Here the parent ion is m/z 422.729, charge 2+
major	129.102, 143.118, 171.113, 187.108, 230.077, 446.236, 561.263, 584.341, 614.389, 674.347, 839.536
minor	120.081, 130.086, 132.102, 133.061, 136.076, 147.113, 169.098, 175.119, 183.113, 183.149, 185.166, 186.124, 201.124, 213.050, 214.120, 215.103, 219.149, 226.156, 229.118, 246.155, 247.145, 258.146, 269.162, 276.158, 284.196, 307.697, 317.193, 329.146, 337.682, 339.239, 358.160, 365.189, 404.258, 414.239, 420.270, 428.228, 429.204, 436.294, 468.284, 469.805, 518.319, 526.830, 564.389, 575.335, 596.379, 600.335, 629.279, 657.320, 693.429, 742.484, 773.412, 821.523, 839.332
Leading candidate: AVLDEAAR - 99%
Formula: C35H61N11O13
Share of listed intensity explained: 56%
Bonds covered: 7 of 7
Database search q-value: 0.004
Precursor neutral mass: 843.443 Da
Specificity: one end was not made by the enzyme
Stretches of unproven order: none
Ion assignments: 143.118 [a2] | 171.113 [b2] | 175.119 [y1] | 201.124 [LD-CO internal] | 229.118 [LD internal] | 246.155 [y2] | 284.196 [b3] | 317.193 [y3] | 358.160 [LDE internal] | 428.228 [y4-H2O] | 446.236 [y4] | 561.263 [y5] | 657.320 [y6-NH3] | 674.347 [y6] | 773.412 [y7]

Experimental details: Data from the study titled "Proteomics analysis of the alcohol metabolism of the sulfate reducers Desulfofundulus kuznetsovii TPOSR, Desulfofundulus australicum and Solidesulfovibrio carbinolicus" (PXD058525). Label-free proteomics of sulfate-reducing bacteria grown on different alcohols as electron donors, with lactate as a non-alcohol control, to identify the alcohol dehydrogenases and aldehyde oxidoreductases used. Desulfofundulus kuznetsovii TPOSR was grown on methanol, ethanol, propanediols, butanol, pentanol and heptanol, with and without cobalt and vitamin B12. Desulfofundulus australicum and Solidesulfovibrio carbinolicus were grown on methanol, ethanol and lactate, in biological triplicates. Mid-exponential cells pelleted, sonicated, reduced (DTT), urea-denatured, acrylamide-alkylated, protein aggregation capture on magnetic beads, on-bead trypsin digestion, C8 cleanup; label-free nLC-MS/MS on Orbitrap Exploris 480. The proteins were cleaved with trypsin. Fragmentation: HCD; instrument: Orbitrap Exploris 480.